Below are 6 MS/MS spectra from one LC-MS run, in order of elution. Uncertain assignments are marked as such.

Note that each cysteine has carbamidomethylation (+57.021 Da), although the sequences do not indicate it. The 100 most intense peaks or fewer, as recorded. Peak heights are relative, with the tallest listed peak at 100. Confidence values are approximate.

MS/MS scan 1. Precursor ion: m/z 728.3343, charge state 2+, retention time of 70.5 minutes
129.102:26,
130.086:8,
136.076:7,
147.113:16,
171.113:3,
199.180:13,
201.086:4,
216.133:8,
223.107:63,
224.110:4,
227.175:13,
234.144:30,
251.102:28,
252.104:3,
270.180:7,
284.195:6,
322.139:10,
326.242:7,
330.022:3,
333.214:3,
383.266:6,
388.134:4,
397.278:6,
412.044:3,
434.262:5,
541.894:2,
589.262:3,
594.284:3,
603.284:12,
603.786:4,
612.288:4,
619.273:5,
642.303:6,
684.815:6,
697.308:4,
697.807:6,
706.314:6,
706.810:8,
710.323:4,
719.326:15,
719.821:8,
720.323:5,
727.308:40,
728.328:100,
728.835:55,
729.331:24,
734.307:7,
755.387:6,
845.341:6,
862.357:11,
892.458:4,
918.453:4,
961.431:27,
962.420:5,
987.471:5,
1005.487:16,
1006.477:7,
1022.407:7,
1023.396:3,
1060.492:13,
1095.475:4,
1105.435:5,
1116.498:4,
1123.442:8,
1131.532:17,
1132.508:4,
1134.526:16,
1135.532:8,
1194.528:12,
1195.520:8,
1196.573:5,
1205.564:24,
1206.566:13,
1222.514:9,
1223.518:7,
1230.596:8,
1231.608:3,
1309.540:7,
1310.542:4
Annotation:
147.113: y1 +K
234.144: y2 +S
333.214: y3 +V
434.262: y4 +T
642.303: y6 +GE[+21.9819]
755.387: y7 +L
918.453: y8 +Y
1005.487: y9 +S
1134.526: y10 +E
1205.564: y11 +A
603.284: y11++
684.815: y12++ +Y
251.102: b2 +SY
322.139: b3 +A
1022.407: b9
1123.442: b10 +T
1222.514: b11 +V
1309.540: b12 +S
129.102: y1-H2O
130.086: y1-NH3
216.133: y2-H2O
987.471: y9-H2O
594.284: y11-H2O++
1105.435: b10-H2O
223.107: a2
1194.528: a11
719.326: precursor-H2O++
728.328: precursor++
171.113: int LG
201.086: int AE
136.076: immonium Y
224.110: a2 M+1
252.104: b2 M+1
603.786: y11++ M+1
719.821: precursor-H2O++ M+1
720.323: precursor-H2O++ M+2
728.835: precursor++ M+1
729.331: precursor++ M+2
1135.532: y10 M+1
1206.566: y11 M+1
1223.518: b11 M+1
1310.542: b12 M+1
ID: SYAESYLGETVSK, carrying a sodium ion in place of a proton (+21.982 Da) at an undetermined site (prob. 0.90)

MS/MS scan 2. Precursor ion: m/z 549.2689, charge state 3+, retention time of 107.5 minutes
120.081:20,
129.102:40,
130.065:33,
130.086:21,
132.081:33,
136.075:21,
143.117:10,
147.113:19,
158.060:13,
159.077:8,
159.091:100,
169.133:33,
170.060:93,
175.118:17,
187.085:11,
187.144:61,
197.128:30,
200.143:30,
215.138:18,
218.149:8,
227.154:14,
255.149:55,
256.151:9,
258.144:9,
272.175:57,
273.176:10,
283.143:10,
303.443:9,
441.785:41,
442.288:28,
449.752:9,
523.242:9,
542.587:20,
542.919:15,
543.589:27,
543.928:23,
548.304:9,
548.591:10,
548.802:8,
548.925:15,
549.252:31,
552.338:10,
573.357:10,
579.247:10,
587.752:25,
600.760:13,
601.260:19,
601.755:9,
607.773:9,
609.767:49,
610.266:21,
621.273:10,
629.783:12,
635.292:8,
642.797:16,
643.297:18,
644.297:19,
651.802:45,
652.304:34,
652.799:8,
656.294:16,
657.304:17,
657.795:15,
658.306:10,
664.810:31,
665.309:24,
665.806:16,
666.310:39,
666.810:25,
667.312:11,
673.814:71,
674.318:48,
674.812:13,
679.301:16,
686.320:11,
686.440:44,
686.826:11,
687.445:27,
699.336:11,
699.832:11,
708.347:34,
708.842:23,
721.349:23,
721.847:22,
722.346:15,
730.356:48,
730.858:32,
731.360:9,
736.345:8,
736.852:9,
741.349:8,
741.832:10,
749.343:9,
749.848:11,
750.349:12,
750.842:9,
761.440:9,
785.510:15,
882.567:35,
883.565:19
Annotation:
147.113: y1 +K
656.294: y5
673.814: y12++
730.356: y13++ +L
129.102: y1-H2O
130.086: y1-NH3
258.144: y2-NH3
664.810: y12-H2O++
721.349: y13-H2O++
272.175: a2
543.589: precursor-NH3+++
120.081: immonium F
159.091: immonium W
273.176: a2 M+1
543.928: precursor-NH3+++ M+1
665.309: y12-H2O++ M+1
665.806: y12-H2O++ M+2
674.318: y12++ M+1
721.847: y13-H2O++ M+1
722.346: y13-H2O++ M+2
730.858: y13++ M+1
731.360: y13++ M+2
ID: WLGGTLTNFETIQK plus a calcium ion in place of two protons (+37.947 Da), site not determined (prob. 0.40)

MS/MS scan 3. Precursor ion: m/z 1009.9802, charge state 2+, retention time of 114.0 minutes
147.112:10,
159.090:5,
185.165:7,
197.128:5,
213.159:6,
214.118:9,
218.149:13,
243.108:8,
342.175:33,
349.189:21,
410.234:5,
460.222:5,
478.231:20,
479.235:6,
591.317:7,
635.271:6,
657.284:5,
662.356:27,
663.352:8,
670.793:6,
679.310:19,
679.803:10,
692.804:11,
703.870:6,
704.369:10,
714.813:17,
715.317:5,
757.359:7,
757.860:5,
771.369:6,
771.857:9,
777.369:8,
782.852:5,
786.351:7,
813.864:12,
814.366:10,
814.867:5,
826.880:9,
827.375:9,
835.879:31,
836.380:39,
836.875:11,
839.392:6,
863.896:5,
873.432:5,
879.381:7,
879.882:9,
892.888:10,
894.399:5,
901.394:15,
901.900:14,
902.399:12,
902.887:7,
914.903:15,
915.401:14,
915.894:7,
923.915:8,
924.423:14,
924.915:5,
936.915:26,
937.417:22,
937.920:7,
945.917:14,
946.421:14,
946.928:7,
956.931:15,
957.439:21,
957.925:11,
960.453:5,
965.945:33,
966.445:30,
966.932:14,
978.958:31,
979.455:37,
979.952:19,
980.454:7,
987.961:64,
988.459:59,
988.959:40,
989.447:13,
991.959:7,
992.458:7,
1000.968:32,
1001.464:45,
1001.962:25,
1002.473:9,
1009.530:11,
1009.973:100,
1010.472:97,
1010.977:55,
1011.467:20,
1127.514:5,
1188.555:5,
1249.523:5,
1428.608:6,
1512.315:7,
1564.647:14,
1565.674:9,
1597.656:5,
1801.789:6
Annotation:
147.112: y1 +K
218.149: y2 +A
349.189: y3 +M
478.231: y4 +E
591.317: y5 +I
662.356: y6 +A
777.369: y7 +D
782.852: y14++
839.392: y15++ +I
960.453: y17++ +NQ
214.118: b2 +VN
342.175: b3 +Q
1801.789: b16
460.222: y4-H2O
1000.968: precursor-H2O++
1001.464: precursor-NH3++
1009.973: precursor++
479.235: y4 M+1
1001.962: precursor-NH3++ M+1
1010.472: precursor++ M+1
1010.977: precursor++ M+2
ID: VNQIGTLTETFDAIEMAK plus a potassium ion in place of a proton (+37.956 Da), site not determined (prob. 0.90)

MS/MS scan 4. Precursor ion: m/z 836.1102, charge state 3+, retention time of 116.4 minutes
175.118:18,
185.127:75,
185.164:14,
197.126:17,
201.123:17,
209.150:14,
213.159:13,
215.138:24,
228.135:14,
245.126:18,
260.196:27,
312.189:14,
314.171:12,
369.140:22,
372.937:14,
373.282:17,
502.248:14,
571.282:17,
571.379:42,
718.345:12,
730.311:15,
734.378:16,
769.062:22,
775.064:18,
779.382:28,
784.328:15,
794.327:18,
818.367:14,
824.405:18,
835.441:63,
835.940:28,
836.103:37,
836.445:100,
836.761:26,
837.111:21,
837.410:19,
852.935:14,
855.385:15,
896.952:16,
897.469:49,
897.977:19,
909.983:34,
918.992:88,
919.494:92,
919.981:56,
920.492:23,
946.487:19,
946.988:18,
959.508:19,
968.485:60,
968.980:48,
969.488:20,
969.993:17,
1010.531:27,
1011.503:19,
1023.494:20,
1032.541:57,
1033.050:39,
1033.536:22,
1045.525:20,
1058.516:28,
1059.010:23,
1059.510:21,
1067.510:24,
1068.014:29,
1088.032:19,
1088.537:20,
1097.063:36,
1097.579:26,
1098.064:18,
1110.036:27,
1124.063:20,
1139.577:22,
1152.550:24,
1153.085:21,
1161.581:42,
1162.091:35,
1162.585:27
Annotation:
260.196: y2 +LK
373.282: y3 +I
571.379: y5 +PT
918.992: y18++
1032.541: y21++ +GAV
1097.063: y22++ +E
1161.581: y23++ +E
185.127: b2 +AI
314.171: b3 +E
571.282: b6 +EGA
909.983: y18-H2O++
959.508: y19-H2O++
1153.085: y23-NH3++
836.103: precursor+++
228.135: int GAV
312.189: int PTI
919.494: y18++ M+1
1033.050: y21++ M+1
1162.091: y23++ M+1
1162.585: y23++ M+2
ID: AIEEGAVPVTLGGFAGTVVEPTILK with a calcium ion in place of two protons (+37.947 Da) (unlocalised) (prob. 0.40)

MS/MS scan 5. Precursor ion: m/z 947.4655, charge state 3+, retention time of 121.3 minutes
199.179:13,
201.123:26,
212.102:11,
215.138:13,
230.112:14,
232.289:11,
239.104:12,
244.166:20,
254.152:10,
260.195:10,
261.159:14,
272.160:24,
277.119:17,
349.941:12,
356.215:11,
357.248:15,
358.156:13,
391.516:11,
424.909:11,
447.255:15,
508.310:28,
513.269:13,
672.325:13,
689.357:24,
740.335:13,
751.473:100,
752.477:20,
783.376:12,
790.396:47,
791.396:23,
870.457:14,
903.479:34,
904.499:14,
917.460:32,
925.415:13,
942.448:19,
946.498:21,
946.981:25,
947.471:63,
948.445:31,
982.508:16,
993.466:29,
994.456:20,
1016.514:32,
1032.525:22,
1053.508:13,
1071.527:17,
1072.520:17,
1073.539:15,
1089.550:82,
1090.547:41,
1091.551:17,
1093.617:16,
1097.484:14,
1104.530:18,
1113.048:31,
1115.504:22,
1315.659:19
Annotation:
447.255: y4
689.357: y6 +QN
790.396: y7 +T
903.479: y8 +L
1032.525: y9 +E
1089.550: y10 +G
982.508: y18++
201.123: y2-NH3
672.325: y6-NH3
1071.527: y10-H2O
1072.520: y10-NH3
1115.504: b11-NH3
791.396: y7 M+1
1090.547: y10 M+1
1091.551: y10 M+2
ID: GLFEEANNGSIFLDEIGELTQNTQAK via the M+2 peak (prob. 0.50); else GLFEEANN[+0.9840]GSIFLDEIGELTQNTQAK via the M+1 peak (prob. 0.35); else GLFEEAN[+0.9840]NGSIFLDEIGELTQNTQAK via the M+1 peak (prob. 0.05)
The 1 Da shift has two readings: isotope or deamidation.

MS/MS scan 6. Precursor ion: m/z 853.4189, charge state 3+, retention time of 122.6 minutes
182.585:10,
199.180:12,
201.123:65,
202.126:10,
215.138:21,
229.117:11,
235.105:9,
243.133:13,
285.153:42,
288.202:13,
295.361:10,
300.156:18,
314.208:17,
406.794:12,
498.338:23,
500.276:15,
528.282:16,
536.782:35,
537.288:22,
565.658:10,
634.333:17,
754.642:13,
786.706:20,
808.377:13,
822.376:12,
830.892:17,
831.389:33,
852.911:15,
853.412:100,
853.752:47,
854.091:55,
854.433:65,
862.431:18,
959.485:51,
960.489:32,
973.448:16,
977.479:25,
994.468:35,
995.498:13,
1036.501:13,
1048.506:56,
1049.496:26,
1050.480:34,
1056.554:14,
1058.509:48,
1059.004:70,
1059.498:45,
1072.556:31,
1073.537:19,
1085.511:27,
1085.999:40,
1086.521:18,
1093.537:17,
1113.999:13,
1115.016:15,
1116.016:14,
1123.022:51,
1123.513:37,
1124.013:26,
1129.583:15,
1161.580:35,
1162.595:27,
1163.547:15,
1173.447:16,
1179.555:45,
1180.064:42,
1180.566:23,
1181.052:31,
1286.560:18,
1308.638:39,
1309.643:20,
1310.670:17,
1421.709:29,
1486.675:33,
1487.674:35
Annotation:
862.431: y7
959.485: y8 +P
1072.556: y9 +L
536.782: y9++
1487.674: y12 +MFD[+21.9819]
973.448: y16++
1058.509: y18++ +GI
1123.022: y19++ +E
1179.555: y20++ +I
201.123: b2 +SI
314.208: b3 +I
500.276: b5 +EG
1486.675: b13
1085.511: b19++
528.282: y9-NH3++
1049.496: y18-H2O++
1113.999: y19-H2O++
300.156: int IEG
202.126: b2 M+1
537.288: y9++ M+1
960.489: y8 M+1
1059.004: y18++ M+1
1059.498: y18++ M+2
1180.064: y20++ M+1
1180.566: y20++ M+2
ID: SIIEGIMLDVMFDLPSRDDIEK + a sodium ion in place of a proton (+21.982 Da) (site open) (prob. 0.40)

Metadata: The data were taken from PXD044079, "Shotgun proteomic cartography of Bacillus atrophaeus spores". organism=Bacillus atrophaeus ATCC 9372. Experimental condition: strain: ATCC 9372; material: spores; extract: SDS-PAGE single band, trypsin digest. Digestion: trypsin. The instrument was Q Exactive HF.